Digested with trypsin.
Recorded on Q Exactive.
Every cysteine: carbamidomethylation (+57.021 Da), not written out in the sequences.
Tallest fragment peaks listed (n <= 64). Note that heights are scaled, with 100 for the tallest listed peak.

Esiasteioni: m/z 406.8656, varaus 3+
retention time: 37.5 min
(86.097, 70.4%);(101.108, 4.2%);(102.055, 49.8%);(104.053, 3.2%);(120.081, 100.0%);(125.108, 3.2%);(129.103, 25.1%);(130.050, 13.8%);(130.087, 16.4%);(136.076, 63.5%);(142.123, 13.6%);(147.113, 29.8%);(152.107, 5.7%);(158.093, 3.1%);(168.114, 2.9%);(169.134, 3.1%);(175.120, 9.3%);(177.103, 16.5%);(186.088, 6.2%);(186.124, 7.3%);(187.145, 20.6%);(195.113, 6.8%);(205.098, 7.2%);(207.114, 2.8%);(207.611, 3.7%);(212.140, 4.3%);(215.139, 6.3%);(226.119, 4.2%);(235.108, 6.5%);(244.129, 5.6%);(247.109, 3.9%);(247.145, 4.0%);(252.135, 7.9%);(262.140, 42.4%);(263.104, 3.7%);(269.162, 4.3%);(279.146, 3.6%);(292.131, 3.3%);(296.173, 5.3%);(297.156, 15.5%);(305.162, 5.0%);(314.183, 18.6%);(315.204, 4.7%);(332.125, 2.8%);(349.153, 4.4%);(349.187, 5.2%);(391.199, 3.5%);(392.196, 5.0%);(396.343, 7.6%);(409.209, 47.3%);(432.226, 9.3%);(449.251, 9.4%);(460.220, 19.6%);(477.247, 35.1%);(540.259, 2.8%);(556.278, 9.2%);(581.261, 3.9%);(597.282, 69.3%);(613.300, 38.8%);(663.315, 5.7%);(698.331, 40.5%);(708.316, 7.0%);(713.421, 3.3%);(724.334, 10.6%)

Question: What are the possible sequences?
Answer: KGQYEGFFDK (0.99)

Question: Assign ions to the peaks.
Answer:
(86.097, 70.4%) [?];(101.108, 4.2%) [a1];(102.055, 49.8%) [imm E];(104.053, 3.2%) [?];(120.081, 100.0%) [imm F];(125.108, 3.2%) [?];(129.103, 25.1%) [y1-H2O];(130.050, 13.8%) [?];(130.087, 16.4%) [y1-NH3];(136.076, 63.5%) [imm Y];(142.123, 13.6%) [?];(147.113, 29.8%) [y1];(152.107, 5.7%) [?];(158.093, 3.1%) [internal GQ-CO];(168.114, 2.9%) [b2-H2O];(169.134, 3.1%) [?];(175.120, 9.3%) [?];(177.103, 16.5%) [internal GF-CO];(186.088, 6.2%) [internal GQ];(186.124, 7.3%) [b2];(187.145, 20.6%) [?];(195.113, 6.8%) [?];(205.098, 7.2%) [internal GF];(207.114, 2.8%) [?];(207.611, 3.7%) [?];(212.140, 4.3%) [?];(215.139, 6.3%) [?];(226.119, 4.2%) [?];(235.108, 6.5%) [internal FD-CO];(244.129, 5.6%) [y2-H2O];(247.109, 3.9%) [?];(247.145, 4.0%) [?];(252.135, 7.9%) [?];(262.140, 42.4%) [y2];(263.104, 3.7%) [internal FD];(269.162, 4.3%) [?];(279.146, 3.6%) [?];(292.131, 3.3%) [internal QY];(296.173, 5.3%) [b3-H2O];(297.156, 15.5%) [b3-NH3];(305.162, 5.0%) [?];(314.183, 18.6%) [b3];(315.204, 4.7%) [?];(332.125, 2.8%) [?];(349.153, 4.4%) [internal GQY];(349.187, 5.2%) [?];(391.199, 3.5%) [y3-H2O];(392.196, 5.0%) [?];(396.343, 7.6%) [?];(409.209, 47.3%) [y3];(432.226, 9.3%) [?];(449.251, 9.4%) [a4];(460.220, 19.6%) [b4-NH3];(477.247, 35.1%) [b4];(540.259, 2.8%) [?];(556.278, 9.2%) [y4];(581.261, 3.9%) [?];(597.282, 69.3%) [?];(613.300, 38.8%) [y5];(663.315, 5.7%) [b6];(698.331, 40.5%) [?];(708.316, 7.0%) [?];(713.421, 3.3%) [?];(724.334, 10.6%) [y6-H2O]

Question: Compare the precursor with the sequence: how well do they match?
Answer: The calculated m/z equals 406.8645; accordingly, the error equals +2.7 ppm.

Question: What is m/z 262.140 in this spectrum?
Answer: At m/z 262.140: y2, corresponding to the last 2 residues (DK), charge 1+.

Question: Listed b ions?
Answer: b2, b3, b4 and b6.

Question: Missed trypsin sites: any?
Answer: Yes, 1: after K1.